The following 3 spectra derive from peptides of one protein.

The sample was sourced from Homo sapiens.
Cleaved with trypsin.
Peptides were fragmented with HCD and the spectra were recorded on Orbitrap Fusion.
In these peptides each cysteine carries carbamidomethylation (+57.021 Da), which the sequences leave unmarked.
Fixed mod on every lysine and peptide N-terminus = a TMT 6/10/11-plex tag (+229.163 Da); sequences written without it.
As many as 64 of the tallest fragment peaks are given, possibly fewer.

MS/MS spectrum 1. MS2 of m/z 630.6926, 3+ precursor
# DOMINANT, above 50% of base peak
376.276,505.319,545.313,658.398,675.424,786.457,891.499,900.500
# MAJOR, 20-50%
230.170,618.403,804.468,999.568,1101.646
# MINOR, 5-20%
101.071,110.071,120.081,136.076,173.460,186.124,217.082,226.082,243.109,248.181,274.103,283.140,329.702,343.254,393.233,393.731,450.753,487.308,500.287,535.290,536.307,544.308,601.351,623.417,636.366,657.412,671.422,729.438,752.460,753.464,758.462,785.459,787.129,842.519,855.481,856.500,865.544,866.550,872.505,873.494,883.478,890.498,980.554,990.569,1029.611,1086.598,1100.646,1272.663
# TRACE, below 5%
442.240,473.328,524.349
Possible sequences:
- LSDLQNVSEGLEK 0.99
Peak labels: {"101.071": "Imm-Q", "217.082": "int(SE)", "230.170": "cleaved tag", "243.109": "int(QN)", "274.103": "int(SEG)", "329.702": "y4-NH3++", "343.254": "b1", "376.276": "y1", "393.731": "y5-H2O++", "487.308": "y2-H2O", "505.319": "y2", "545.313": "b3", "618.403": "y3", "657.412": "y4-H2O", "658.398": "b4", "675.424": "y4", "758.462": "a5", "786.457": "b5", "804.468": "y5", "872.505": "a6", "873.494": "y6-H2O", "883.478": "b6-NH3", "891.499": "y6", "900.500": "b6", "990.569": "y7", "999.568": "b7", "1086.598": "b8", "1272.663": "b10"}

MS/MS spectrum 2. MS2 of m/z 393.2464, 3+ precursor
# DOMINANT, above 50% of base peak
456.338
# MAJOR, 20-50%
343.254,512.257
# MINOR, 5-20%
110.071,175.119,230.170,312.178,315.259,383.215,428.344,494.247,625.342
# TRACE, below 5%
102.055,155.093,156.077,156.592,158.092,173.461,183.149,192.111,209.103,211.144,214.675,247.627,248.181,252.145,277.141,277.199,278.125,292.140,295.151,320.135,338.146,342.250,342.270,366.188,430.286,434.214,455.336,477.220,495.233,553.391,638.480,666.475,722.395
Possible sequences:
- IIPIEAHR 0.99
Peak labels: {"102.055": "Imm-E", "110.071": "Imm-H", "156.592": "y2++", "158.092": "y1-NH3", "175.119": "y1", "183.149": "int(IP-CO)", "192.111": "y3++", "209.103": "int(AH)", "211.144": "int(IP)", "230.170": "cleaved tag", "247.627": "y4-H2O++", "295.151": "y2-NH3", "312.178": "y2", "315.259": "a1", "320.135": "int(EAH-H2O)", "338.146": "int(EAH)", "343.254": "b1", "366.188": "y3-NH3", "383.215": "y3", "428.344": "a2", "456.338": "b2", "494.247": "y4-H2O", "495.233": "y4-NH3", "512.257": "y4", "553.391": "b3", "625.342": "y5", "638.480": "a4", "666.475": "b4", "722.395": "y6"}

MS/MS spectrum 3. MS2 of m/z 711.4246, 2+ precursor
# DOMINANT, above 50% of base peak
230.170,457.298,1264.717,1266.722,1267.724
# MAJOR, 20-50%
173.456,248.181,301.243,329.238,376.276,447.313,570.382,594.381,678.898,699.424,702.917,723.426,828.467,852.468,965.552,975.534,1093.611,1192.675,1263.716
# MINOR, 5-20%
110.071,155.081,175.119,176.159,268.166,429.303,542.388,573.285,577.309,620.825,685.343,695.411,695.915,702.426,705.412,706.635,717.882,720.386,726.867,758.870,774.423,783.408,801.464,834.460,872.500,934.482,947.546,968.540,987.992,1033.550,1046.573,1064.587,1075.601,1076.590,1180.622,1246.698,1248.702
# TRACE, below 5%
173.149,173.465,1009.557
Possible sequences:
- VQIEEFAK 0.99
Peak labels: {"230.170": "cleaved tag", "301.243": "a1", "329.238": "b1", "376.276": "y1", "429.303": "a2", "447.313": "y2", "457.298": "b2", "542.388": "a3", "570.382": "b3", "594.381": "y3", "699.424": "b4", "702.426": "parent-H2O++", "702.917": "parent-NH3++", "705.412": "y4-H2O", "723.426": "y4", "828.467": "b5", "834.460": "y5-H2O", "852.468": "y5", "947.546": "y6-H2O", "965.552": "y6", "975.534": "b6", "1046.573": "b7", "1075.601": "y7-H2O", "1076.590": "y7-NH3", "1093.611": "y7"}

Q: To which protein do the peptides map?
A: Dynein axonemal heavy chain 10 (DNAH10, Q8IVF4).